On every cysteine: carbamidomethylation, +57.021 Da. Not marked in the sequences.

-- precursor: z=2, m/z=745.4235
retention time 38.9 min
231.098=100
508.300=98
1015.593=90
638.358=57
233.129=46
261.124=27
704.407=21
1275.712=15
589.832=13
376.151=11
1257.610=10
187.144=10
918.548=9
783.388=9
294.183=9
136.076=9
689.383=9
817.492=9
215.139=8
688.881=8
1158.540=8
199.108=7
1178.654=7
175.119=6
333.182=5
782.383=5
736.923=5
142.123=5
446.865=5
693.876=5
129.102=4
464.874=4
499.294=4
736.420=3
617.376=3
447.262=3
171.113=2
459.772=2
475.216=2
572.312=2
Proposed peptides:
  LTPYPTISSINKR (confidence 0.99)
Calculated mass: 1488.8300 Da | Cleavages seen: 9 of 12 | Taxon: Homo sapiens | Neutral mass: 1488.832 Da
Marked peaks:
imm. Y 136.076
TP-CO internal 171.113
y1 175.119
a2 187.144
TP internal 199.108
b2 215.139
PY-CO internal 233.129
PY internal 261.124
b3-H2O 294.183
y8++ 459.772
y9-H2O++ 499.294
y9++ 508.300
b5 572.312
y10++ 589.832
y5 617.376
y11++ 638.358
y12++ 688.881
y12++ isotope 689.383
y6 704.407
p-H2O++ 736.420
p-H2O++ isotope 736.923
y7 817.492
y8 918.548
y9 1015.593
y10 1178.654
y11 1275.712

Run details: The biological source of the sample is Homo sapiens. How were the ions fragmented? By HCD.